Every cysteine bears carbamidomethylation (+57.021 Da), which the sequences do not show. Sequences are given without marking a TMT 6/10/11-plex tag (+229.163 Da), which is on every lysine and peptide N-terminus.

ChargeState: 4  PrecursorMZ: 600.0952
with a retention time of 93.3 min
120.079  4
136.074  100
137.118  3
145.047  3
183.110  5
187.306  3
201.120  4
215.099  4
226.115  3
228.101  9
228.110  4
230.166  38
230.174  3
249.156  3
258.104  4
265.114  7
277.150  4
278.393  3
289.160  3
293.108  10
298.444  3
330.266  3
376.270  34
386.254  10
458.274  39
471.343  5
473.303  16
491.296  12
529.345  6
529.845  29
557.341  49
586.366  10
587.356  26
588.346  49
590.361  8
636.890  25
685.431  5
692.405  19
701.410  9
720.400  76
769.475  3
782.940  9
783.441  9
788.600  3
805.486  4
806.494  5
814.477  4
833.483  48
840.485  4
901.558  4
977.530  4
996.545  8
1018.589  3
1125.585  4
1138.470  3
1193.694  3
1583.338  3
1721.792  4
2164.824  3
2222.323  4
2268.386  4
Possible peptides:
#1 IDVYLYEVDIKPDK (secure, 99%)
PTMs: only the fixed ones; Formula: C104[13C]12H184N19[15N]3O31; Calculated monoisotopic mass: 2396.3811 Da; Matched intensity: 83%; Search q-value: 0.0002; From protein: Protein argonaute-3 (Ago3, Q8CJF9); Protein positions: 44-57
What each peak is: 376.270 [y1]; 491.296 [y2]; 588.346 [y3]; 473.303 [y4^2+]; 529.845 [y5^2+]; 587.356 [y6^2+]; 636.890 [y7^2+]; 701.410 [y8^2+]; 782.940 [y9^2+]; 458.274 [b2]; 557.341 [b3]; 720.400 [b4]; 833.483 [b5]; 996.545 [b6]; 1125.585 [b7]; 692.405 [y8-H2O^2+]; 529.345 [a3]; 805.486 [a5]; 215.099 [DV internal]; 249.156 [YL-CO internal]; 265.114 [YE-CO internal]; 277.150 [YL internal]; 293.108 [YE internal]; 471.343 [IK internal]; 586.366 [DIK internal]; 685.431 [VDIK internal]; 136.074 [imm(Y)]; 230.166 [whole tag]; 783.441 [y9^2+ iso1]

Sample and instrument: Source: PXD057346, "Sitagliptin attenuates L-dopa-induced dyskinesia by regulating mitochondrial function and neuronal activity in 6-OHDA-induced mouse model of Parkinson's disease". The analysed material came from Mus musculus. Experimental condition: run type: fraction series; material: striatum; mixed conditions: vehicle + L-dopa and sitagliptin + L-dopa; fraction: fraction 05. Proteolysis: trypsin. Precursors were fragmented using HCD; instrument: Orbitrap Exploris 240.